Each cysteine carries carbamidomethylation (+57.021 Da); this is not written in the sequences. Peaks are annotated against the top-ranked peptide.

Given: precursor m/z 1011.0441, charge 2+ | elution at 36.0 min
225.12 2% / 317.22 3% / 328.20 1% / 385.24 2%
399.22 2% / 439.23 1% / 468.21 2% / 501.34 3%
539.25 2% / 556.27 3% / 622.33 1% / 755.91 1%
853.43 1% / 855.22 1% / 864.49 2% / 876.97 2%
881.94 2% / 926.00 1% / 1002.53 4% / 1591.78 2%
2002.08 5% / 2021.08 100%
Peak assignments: 317.22 is y3 +GLK; 501.34 is y5 +AI; 864.49 is y8 +SFE; 926.00 is y18++; 399.22 is b4; 1591.78 is b16; 1002.53 is prec-NH3++; 2021.08 is prec
Shortlist: {"AVVELTGGGVHHSFEAIGLK": "high"}
Mods: none
Intensity explained: 82%
Backbone bonds with an ion: 6 of 19
Species: Caulobacter vibrioides
Precursor neutral mass: 2020.074 Da
Order not shown by the fragments: A1-V2, V3-E4, L5-H12, S13-E15, G18-K20

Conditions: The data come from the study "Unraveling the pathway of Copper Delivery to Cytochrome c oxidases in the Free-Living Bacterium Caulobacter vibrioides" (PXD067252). Organism: Caulobacter vibrioides NA1000. Enzyme: trypsin. The experiment used timsTOF Pro as its mass spectrometer.